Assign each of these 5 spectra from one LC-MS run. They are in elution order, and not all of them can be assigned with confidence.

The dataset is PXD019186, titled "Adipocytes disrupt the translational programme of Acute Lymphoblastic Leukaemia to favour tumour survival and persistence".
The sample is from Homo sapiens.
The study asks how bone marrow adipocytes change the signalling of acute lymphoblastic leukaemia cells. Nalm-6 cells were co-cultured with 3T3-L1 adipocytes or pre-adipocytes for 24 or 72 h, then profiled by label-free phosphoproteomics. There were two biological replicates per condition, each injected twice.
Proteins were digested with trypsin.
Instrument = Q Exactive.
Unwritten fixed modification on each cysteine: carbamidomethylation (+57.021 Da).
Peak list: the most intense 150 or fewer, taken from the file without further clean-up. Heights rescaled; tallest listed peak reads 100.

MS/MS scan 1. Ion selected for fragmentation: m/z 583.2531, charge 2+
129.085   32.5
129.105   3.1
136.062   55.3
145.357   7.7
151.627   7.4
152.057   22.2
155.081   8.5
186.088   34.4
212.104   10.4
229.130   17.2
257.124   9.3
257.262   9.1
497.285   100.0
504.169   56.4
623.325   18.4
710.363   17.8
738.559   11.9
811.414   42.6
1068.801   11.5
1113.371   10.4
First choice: GAGATSGS[+79.9663]PPAGR
ID confidence: fairly high
Could also be: GAGATS[+79.9663]GSPPAGR, very low
The fragments leave the site open.
Cleavages seen: 3 of 12
Measured neutral mass: 1164.492 Da
Peak identities, taking the likeliest candidate: 497.285 y5 | 186.088 b3 +GAG | 257.124 b4 +A | 623.325 y7-H3PO4 | 710.363 y8-H3PO4 | 811.414 y9-H3PO4 | 229.130 a4

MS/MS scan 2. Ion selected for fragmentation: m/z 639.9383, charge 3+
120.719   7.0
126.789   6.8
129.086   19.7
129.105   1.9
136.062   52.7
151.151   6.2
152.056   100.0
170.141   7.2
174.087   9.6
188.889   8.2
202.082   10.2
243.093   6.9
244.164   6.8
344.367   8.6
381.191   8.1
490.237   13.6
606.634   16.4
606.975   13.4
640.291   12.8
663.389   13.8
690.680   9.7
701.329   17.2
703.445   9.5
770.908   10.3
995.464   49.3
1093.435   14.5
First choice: NSCNVLHPQS[+79.9663]PNNSNR
ID confidence: fairly high
Cleavages seen: 4 of 15
Measured neutral mass: 1916.793 Da
Peak identities: 490.237 y4 | 701.329 y6 +PN | 1093.435 y9 +PQS[+79.9663] | 202.082 b2 +NS | 995.464 y9-H3PO4 | 174.087 a2

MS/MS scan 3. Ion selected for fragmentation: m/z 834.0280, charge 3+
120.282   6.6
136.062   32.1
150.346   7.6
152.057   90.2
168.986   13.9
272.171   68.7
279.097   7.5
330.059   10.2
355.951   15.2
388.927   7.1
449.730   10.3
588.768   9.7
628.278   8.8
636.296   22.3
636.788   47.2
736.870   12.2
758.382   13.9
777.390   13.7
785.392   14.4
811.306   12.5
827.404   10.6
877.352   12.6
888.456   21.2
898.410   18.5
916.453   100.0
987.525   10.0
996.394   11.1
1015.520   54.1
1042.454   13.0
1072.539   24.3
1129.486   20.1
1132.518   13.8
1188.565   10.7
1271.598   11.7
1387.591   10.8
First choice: LREVMESAVGNSSGSGQNEES[+79.9663]PR
ID confidence: fairly high
Cleavages seen: 7 of 22
Measured neutral mass: 2499.062 Da
Peak identities: 272.171 y2 +PR | 811.306 y6 | 996.394 y8 +GQ | 758.382 b6 | 916.453 b8 +SA | 1015.520 b9 +V | 1072.539 b10 +G | 898.410 y8-H3PO4 | 1042.454 y10-H3PO4 | 1129.486 y11-H3PO4 | 1387.591 y14-H3PO4 | 827.404 b7-H2O | 449.730 b8-H2O++ | 888.456 a8 | 987.525 a9

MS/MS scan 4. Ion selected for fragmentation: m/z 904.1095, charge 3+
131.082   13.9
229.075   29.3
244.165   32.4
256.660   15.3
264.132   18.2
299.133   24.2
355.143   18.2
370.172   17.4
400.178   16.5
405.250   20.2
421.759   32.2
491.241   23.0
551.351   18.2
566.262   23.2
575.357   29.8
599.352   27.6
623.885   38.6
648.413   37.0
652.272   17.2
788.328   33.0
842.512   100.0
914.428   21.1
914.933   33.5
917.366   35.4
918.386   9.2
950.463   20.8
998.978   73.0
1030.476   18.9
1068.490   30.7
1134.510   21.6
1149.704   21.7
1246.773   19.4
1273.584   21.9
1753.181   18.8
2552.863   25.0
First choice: ES[+79.9663]EVCPVPTNSPSPPPLPPPPPLPK
ID confidence: low
Could also be: ESEVCPVPTNS[+79.9663]PSPPPLPPPPPLPK, very low; ESEVCPVPTNSPS[+79.9663]PPPLPPPPPLPK, very low
The fragments leave the site open.
Measured neutral mass: 2709.307 Da
Peak identities, taking the likeliest candidate: 244.165 y2 +PK | 551.351 y5 +PPL | 648.413 y6 +P | 842.512 y8 +PP | 421.759 y8++ | 1149.704 y11 +PPL | 575.357 y11++ | 1246.773 y12 +P | 623.885 y12++ | 299.133 internal NSP | 405.250 internal PPPL | 599.352 internal PPPLPP

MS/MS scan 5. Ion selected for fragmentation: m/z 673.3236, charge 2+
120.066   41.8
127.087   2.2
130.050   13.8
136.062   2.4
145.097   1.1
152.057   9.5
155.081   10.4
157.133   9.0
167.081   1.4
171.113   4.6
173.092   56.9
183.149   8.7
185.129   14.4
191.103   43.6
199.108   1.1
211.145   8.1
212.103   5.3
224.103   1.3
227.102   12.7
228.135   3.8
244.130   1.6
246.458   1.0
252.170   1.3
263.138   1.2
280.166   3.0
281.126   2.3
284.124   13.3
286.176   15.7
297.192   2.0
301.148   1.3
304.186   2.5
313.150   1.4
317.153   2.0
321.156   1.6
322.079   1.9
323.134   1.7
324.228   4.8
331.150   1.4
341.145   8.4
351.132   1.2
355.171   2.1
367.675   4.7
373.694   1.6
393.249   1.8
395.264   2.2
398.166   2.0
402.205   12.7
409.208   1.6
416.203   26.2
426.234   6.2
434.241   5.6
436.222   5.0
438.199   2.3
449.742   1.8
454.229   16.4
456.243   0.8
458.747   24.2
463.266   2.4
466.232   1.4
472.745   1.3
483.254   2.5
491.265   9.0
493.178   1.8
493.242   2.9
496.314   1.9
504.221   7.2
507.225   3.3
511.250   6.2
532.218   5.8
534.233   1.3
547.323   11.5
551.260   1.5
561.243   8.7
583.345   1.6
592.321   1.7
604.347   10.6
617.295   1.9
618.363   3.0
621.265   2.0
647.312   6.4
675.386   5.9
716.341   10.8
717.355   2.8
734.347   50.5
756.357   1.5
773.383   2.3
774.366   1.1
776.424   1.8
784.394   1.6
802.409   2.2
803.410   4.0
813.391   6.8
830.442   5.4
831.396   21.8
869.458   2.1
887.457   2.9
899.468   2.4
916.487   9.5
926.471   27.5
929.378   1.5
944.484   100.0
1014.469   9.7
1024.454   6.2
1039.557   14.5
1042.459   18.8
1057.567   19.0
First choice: LGGPEGPGS[+79.9663]PLLAT
ID confidence: high
Cleavages seen: 8 of 13
Measured neutral mass: 1344.633 Da
Peak identities: 120.066 y1 +T | 191.103 y2 +A | 304.186 y3 +L | 171.113 b2 +LG | 228.135 b3 +G | 454.229 b5 +PE | 511.250 b6 +G | 929.378 b10 | 1042.459 b11 +L | 173.092 y2-H2O | 286.176 y3-H2O | 496.314 y5-H2O | 583.345 y6-H3PO4 | 436.222 b5-H2O | 493.242 b6-H2O | 647.312 b8-H2O | 734.347 b9-H3PO4 | 831.396 b10-H3PO4 | 944.484 b11-H3PO4 | 1024.454 b11-H2O | 1057.567 b12-H3PO4 | 426.234 a5 | 483.254 a6 | 1014.469 a11 | 127.087 internal GP-CO | 155.081 internal GP | 157.133 internal LA-CO | 183.149 internal PL-CO | 185.129 internal LA | 199.108 internal PE-CO | 211.145 internal PL | 212.103 internal GGP | 227.102 internal PE | 284.124 internal GPE | 322.079 internal PGS[+79.9663] | 324.228 internal PLL | 341.145 internal GGPE | 395.264 internal PLLA | 438.199 internal PEGPG | 532.218 internal PGS[+79.9663]PL